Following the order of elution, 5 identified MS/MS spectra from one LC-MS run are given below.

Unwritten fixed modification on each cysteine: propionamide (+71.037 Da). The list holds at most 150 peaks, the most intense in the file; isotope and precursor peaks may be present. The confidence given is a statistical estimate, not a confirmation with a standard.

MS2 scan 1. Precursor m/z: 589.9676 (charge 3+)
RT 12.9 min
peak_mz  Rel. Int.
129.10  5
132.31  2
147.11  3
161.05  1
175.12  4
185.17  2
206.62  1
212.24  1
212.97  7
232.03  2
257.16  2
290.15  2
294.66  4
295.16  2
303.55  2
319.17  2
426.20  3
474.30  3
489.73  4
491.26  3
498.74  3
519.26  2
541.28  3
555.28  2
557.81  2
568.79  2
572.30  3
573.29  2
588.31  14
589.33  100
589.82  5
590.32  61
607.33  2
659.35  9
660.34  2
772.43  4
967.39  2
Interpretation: KNNIHCNTIAPTAGSR (prob. 90%)
Molecular formula: C72H122N26O24S
Share of listed intensity explained: 21%
Neutral mass: 1766.881 Da
Peaks accounted for: 175.12 y1, 319.17 y3, 491.26 y5, 588.31 y6, 294.66 y6 2+, 659.35 y7, 772.43 y8, 607.33 b5, 498.74 b8 2+, 555.28 b9 2+, 489.73 b8-H2O 2+, 295.16 y6 2+ isotope, 660.34 y7 isotope

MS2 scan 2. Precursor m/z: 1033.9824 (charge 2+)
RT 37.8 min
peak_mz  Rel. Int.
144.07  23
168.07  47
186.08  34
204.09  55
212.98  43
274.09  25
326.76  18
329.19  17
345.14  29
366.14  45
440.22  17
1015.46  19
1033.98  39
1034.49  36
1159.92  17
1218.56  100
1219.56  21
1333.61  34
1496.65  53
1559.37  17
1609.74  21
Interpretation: ETNLLYDPDESASSNKQR (prob. 90%)
Molecular formula: C85H135N25O35
Share of listed intensity explained: 49%
Neutral mass: 2065.950 Da
Peaks accounted for: 1218.56 y11, 1333.61 y12, 1496.65 y13, 1609.74 y14, 345.14 b3, 440.22 b4-H2O, 1033.98 parent 2+, 1034.49 parent 2+ isotope, 1219.56 y11 isotope

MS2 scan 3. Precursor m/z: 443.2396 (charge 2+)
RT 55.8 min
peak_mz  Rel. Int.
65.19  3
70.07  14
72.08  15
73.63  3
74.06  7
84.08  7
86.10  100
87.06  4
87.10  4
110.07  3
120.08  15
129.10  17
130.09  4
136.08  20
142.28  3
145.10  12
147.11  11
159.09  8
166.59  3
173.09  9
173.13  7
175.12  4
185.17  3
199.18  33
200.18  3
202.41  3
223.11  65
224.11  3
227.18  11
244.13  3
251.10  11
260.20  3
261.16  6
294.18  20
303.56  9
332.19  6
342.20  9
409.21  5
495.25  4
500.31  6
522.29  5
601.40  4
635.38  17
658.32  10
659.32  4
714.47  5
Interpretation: SYLLDFK (prob. 99%)
Molecular formula: C43H64N8O12
Share of listed intensity explained: 69%
Neutral mass: 884.465 Da
Peaks accounted for: 147.11 y1, 294.18 y2, 409.21 y3, 522.29 y4, 635.38 y5, 251.10 b2, 129.10 y1-H2O, 130.09 y1-NH3, 223.11 a2, 199.18 LL-CO internal, 227.18 LL internal, 342.20 LLD internal, 84.08 imm K-NH3, 86.10 imm L/I, 120.08 imm F, 136.08 imm Y, 87.10 imm L/I isotope, 200.18 LL-CO internal isotope, 224.11 a2 isotope

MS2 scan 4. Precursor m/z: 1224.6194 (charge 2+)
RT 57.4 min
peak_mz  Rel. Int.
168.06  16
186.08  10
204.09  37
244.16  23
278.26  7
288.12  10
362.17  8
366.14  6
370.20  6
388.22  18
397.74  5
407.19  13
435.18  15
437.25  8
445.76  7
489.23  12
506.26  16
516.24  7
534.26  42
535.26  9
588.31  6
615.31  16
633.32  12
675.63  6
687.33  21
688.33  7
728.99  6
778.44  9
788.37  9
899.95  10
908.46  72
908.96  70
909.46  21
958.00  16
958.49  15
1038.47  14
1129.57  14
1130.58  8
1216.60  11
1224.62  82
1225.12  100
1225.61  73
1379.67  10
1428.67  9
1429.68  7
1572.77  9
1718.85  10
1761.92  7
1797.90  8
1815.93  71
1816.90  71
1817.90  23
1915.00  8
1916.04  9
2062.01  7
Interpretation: ATDFVVPGPGKVEISYTPSDGSPK (prob. 90%)
Molecular formula: C110H170N26O37
Share of listed intensity explained: 75%
Neutral mass: 2447.224 Da
Peaks accounted for: 244.16 y2, 388.22 y4, 687.33 y7, 788.37 y8, 1038.47 y10, 1379.67 y13, 1718.85 y17, 1815.93 y18, 908.46 y18 2+, 1915.00 y19, 958.00 y19 2+, 288.12 b3, 435.18 b4, 534.26 b5, 633.32 b6, 1761.92 b17, 370.20 y4-H2O, 1797.90 y18-H2O, 899.95 y18-NH3 2+, 1129.57 y22-H2O 2+, 516.24 b5-H2O, 615.31 b6-H2O, 407.19 a4, 506.26 a5, 1224.62 parent 2+, 362.17 DFV internal, 437.25 PGPGK internal, 535.26 b5 isotope, 688.33 y7 isotope, 908.96 y18 2+ isotope, 909.46 y18 2+ 2nd isotope, 958.49 y19 2+ isotope, 1225.12 parent 2+ isotope, 1225.61 parent 2+ 2nd isotope

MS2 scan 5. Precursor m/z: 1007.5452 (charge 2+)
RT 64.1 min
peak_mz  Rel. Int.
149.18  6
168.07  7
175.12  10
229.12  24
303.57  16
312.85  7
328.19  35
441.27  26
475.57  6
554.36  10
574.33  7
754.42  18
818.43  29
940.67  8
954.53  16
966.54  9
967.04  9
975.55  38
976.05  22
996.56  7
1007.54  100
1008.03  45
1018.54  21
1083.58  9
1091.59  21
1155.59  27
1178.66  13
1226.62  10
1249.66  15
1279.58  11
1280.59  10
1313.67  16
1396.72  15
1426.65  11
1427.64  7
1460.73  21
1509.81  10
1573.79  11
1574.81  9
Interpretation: EVVILFSAHSLPM[Oxidation]SVVNR (prob. 98%)
Molecular formula: C90H148N24O26S
Share of listed intensity explained: 70%
Neutral mass: 2013.076 Da
Peaks accounted for: 175.12 y1, 574.33 y5, 818.43 y7, 1018.54 y9, 1155.59 y10, 1226.62 y11, 1313.67 y12, 1460.73 y13, 229.12 b2, 328.19 b3, 441.27 b4, 554.36 b5, 996.56 b9, 1083.58 b10, 954.53 y9-CH4SO, 1091.59 y10-CH4SO, 1249.66 y12-CH4SO, 1509.81 y14-CH4SO, 1178.66 b11-H2O, 975.55 parent-CH4SO 2+, 1007.54 parent 2+, 976.05 parent-CH4SO 2+ isotope

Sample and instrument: Taxonomy: Bos taurus. Recorded for this sample: strain: German Holstein; material: kidney cortex and medulla; medium: total mixed ration, 15% crude protein. Protease used: trypsin. MS used: Q Exactive HF.